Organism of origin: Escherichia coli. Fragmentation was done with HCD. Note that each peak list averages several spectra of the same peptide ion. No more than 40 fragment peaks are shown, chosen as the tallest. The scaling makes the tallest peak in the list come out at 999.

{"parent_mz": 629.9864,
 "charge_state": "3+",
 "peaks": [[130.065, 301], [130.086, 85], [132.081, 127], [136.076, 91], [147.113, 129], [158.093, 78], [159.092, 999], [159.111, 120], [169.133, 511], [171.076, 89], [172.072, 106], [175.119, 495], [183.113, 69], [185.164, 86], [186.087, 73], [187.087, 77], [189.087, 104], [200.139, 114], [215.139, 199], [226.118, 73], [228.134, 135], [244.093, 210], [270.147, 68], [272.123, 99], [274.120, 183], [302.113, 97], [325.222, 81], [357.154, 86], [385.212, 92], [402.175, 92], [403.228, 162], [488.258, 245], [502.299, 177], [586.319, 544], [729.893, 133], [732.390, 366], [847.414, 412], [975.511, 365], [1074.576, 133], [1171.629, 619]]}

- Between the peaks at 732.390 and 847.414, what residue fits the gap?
  Gap of 115.024 observed, consistent with residue mass 115.027 for aspartate (D).

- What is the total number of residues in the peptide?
  17 residues in total.

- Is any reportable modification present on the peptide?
  The answer is no.

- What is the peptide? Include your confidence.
  AGDWTSVPVKDTEVVER, confident

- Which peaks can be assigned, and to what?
  158.093 y1-NH3+; 159.092 imm(W); 171.076 int TS-H2O; 175.119 y1+; 189.087 int TS; 244.093 b3+; 274.120 int DW-CO; 302.113 int DW; 325.222 int PVK; 385.212 y3-H2O+; 403.228 y3+; 488.258 y8++; 502.299 y4+; 586.319 y10++; 729.893 y13++; 732.390 y6+; 847.414 y7+; 975.511 y8+; 1074.576 y9+; 1171.629 y10+

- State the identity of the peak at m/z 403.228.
  m/z 403.228 is labelled y3+, which refers to the last 3 residues (VER), charge 1+.